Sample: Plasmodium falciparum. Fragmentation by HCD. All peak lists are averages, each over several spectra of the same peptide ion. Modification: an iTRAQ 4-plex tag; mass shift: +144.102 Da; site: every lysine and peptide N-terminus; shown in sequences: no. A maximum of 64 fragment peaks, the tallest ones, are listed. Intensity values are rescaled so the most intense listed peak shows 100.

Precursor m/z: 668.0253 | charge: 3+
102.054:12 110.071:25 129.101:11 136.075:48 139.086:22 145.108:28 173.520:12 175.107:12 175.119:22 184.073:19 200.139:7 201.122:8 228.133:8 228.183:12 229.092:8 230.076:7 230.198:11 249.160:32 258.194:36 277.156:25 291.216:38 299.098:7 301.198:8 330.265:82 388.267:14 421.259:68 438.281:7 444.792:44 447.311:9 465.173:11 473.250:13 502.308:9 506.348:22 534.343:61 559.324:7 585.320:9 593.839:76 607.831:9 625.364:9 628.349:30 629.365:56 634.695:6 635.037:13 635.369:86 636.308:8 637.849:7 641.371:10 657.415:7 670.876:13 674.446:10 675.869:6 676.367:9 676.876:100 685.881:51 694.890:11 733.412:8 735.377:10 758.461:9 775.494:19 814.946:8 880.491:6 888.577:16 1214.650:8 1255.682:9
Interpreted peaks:
y1 +R 175.12
y4 +NIK 674.45
y5 +T 775.49
y6 +L 888.58
y6^2 444.79
y7^2 +D 502.31
y8^2 +N 559.32
b1 +L 258.19
b2 +Y 421.26
b3 +I 534.34
y4-NH3 657.42
y5-NH3 758.46
y9-H3PO4^2 593.84
y11-H3PO4^2 685.88
a1 230.20
a3 506.35
prec-H3PO4^3 635.37
internal NI-CO 200.14
internal NI 228.13
internal ND 230.08
internal YI-CO 249.16
internal YI 277.16
internal IPSS[+79.9663] 465.17
imm. Y 136.08
tag ion 145.11
Top hit: LYIPSS[+79.9663]NDLTNIKR (fair, 80%); or LYIPS[+79.9663]SNDLTNIKR (speculative, 20%)
The fragments leave the site open.